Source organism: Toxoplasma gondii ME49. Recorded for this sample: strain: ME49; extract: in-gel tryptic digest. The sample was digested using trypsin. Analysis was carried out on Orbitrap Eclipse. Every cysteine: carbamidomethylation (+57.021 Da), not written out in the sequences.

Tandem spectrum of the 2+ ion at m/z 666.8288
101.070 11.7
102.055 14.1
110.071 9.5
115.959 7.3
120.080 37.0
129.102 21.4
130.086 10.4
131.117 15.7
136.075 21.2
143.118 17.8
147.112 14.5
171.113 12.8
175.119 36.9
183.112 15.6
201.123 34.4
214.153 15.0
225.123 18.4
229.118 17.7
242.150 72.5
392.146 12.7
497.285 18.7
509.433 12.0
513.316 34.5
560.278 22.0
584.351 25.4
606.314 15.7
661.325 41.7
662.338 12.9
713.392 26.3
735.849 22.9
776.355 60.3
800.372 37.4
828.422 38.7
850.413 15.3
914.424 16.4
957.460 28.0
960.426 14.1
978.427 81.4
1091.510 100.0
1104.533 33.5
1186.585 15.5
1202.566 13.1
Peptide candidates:
* EVFEDEAPAGLR 99%
Modifications: none
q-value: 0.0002
Protein match: Putative rRNA methyltransferase (TGME49_207990, S8GUX4)
Protein's organism: Toxoplasma gondii
Neutral mass: 1331.643 Da
Interpreted peaks:
101.070 11.7 ?
102.055 14.1 a(1)+
110.071 9.5 ?
115.959 7.3 ?
120.080 37.0 F immonium
129.102 21.4 ?
130.086 10.4 ?
131.117 15.7 ?
136.075 21.2 ?
143.118 17.8 ?
147.112 14.5 ?
171.113 12.8 ?
175.119 36.9 y(1)+
183.112 15.6 ?
201.123 34.4 a(2)+
214.153 15.0 ?
225.123 18.4 ?
229.118 17.7 b(2)+
242.150 72.5 internal-AGL
392.146 12.7 internal-FED
497.285 18.7 ?
509.433 12.0 ?
513.316 34.5 y(5)+
560.278 22.0 ?
584.351 25.4 y(6)+
606.314 15.7 ?
661.325 41.7 ?
662.338 12.9 ?
713.392 26.3 y(7)+
735.849 22.9 ?
776.355 60.3 ?
800.372 37.4 ?
828.422 38.7 y(8)+
850.413 15.3 ?
914.424 16.4 ?
957.460 28.0 y(9)+
960.426 14.1 ?
978.427 81.4 ?
1091.510 100.0 ?
1104.533 33.5 y(10)+
1186.585 15.5 y(11)-NH3+
1202.566 13.1 ?